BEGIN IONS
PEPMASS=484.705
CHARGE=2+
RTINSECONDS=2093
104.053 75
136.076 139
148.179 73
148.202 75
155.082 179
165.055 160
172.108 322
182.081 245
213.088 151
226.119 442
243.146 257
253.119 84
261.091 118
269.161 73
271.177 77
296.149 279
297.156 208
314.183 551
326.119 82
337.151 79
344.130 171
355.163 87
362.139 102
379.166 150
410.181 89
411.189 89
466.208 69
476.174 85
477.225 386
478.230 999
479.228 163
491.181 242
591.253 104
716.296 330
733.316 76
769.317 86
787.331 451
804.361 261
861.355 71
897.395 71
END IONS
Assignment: ETMEPGAAY [confident, 98%]
PTMs: none
Elemental formula: C41H61N9O16S
Calculated monoisotopic mass: 967.3957 Da
Bonds covered: 4 of 8
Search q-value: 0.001
Source protein: Interleukin-20 receptor subunit beta (IL20RB, Q6UXL0)
Residues: 193-201
Precursor neutral mass: 967.395 Da
What each peak is: 478.230 y5, 787.331 b8, 226.119 int(PGA), 716.296 b7, 804.361 c8, 182.081 y1, 491.181 b4, 297.156 int(PGAA), 155.082 int(PG), 344.130 b3-H2O, 213.088 b2-H2O, 379.166 c3, 136.076 immonium Y, 261.091 int(ME), 591.253 z6, 362.139 b3, 355.163 int(EPGA), 769.317 b8-H2O, 253.119 y2, 733.316 c7, 104.053 immonium M

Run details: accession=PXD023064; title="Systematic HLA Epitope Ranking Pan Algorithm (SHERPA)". The sample comes from Homo sapiens. These peptides were analyzed without prior protease digestion. Setup: Orbitrap Fusion Lumos, EThcD.